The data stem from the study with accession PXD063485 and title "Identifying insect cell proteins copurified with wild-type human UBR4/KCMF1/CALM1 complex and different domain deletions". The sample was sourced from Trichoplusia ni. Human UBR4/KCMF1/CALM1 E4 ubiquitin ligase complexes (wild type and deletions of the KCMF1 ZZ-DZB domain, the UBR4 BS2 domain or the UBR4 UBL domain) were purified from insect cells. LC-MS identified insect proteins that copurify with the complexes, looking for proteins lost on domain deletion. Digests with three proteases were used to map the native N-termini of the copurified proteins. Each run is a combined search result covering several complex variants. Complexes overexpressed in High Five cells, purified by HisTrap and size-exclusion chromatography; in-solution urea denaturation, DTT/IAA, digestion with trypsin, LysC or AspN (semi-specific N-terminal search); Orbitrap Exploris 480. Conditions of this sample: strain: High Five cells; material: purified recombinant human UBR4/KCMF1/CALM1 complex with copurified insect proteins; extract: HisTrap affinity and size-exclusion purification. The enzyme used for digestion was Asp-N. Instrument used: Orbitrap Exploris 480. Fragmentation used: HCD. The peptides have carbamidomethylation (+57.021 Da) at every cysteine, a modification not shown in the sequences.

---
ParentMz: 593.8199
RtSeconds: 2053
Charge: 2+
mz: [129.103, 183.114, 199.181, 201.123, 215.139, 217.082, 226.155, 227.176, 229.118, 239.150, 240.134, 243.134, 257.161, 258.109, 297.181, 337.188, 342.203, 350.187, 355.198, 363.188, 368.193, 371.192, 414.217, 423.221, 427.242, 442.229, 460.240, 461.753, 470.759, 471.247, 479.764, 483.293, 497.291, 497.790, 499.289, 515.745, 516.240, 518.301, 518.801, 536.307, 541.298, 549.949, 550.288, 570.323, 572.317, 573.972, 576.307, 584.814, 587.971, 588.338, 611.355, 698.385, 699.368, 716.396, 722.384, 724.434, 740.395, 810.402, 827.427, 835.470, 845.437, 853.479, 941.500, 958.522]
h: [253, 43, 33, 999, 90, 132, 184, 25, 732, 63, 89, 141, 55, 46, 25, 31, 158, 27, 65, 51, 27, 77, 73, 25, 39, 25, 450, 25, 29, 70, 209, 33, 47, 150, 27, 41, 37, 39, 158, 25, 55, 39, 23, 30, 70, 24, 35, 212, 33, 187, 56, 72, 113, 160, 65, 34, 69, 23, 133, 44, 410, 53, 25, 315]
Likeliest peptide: DLLEQKPKES (confidence 0.99)
Formula: C51H87N13O19
Monoisotopic mass: 1185.6241 Da
Error: +1.0 ppm
Bond coverage: 8 of 9
Source protein: Eukaryotic translation initiation factor 3 subunit B (LOC113494682, A0A7E5VL21)
Residues: 47-56
Neutral mass: 1185.625 Da
Stretches of unproven order: K8-E9
Ion assignments: 201.123 is a2, 229.118 is b2, 460.240 is y4, 845.437 is y7, 958.522 is y8, 584.814 is precursor-18(2+), 479.764 is y8(2+), 588.338 is y5, 226.155 is KP internal, 716.396 is y6, 342.203 is b3, 243.134 is LE internal, 827.427 is y7-18, 217.082 is y2-18, 699.368 is y6-17, 215.139 is LE-28 internal, 371.192 is LEQ internal, 414.217 is y7-18(2+), 698.385 is y6-18, 471.247 is b4, 355.198 is b6-18(2+), 257.161 is QK internal, 541.298 is b9(2+), 363.188 is y3, 258.109 is EQ internal, 483.293 is KPKE internal, 199.181 is LL-28 internal, 570.323 is y5-18, 470.759 is y8-18(2+), 499.289 is LEQK internal, 350.187 is y6-17(2+), 423.221 is y7(2+), 941.500 is y8-17, 536.307 is y9(2+), 227.176 is LL internal, 442.229 is y4-18